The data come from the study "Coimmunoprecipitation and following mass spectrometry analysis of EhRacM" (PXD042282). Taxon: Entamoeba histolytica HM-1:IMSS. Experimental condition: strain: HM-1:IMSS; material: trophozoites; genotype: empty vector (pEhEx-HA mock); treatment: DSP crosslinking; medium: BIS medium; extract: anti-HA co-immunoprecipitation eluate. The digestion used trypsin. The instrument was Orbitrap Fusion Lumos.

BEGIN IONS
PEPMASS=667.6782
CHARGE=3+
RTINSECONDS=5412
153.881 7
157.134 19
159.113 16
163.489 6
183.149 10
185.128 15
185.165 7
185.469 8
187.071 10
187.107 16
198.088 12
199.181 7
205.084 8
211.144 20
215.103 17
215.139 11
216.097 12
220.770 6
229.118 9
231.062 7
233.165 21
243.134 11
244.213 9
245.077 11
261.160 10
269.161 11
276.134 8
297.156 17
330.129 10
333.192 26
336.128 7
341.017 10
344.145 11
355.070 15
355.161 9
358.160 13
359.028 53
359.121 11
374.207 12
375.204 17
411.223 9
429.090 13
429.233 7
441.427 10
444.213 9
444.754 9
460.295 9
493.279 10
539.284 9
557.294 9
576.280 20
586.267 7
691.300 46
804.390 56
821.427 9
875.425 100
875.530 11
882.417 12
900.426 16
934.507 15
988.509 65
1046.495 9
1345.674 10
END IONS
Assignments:
333.19  y2 +WK
576.28  y4 +NE
691.30  y5 +D
804.39  y6 +L
875.43  y7 +A
988.51  y8 +L
1345.67  y11 +DEI
216.10  b3 +GAS
444.21  b5 +VE
557.29  b6 +I
900.43  b9 +VDE
198.09  b3-H2O
297.16  b4-H2O
539.28  b6-H2O
882.42  b9-H2O
157.13  internal-LA-CO
159.11  internal-SV-CO
185.13  internal-LA
187.11  internal-SV
215.10  internal-VD
215.14  internal-EI-CO
229.12  internal-VE
243.13  internal-EI
245.08  internal-DE
344.15  internal-VDE
358.16  internal-DEI
359.12  internal-DNE
429.23  internal-SVEI
Proposed sequence: GASVEIVDEILALDNEWK 99%
PTMs: none | Chemical formula: C89H141N21O31 | Source protein: serine--tRNA ligase (EHI_092640, C4LV24)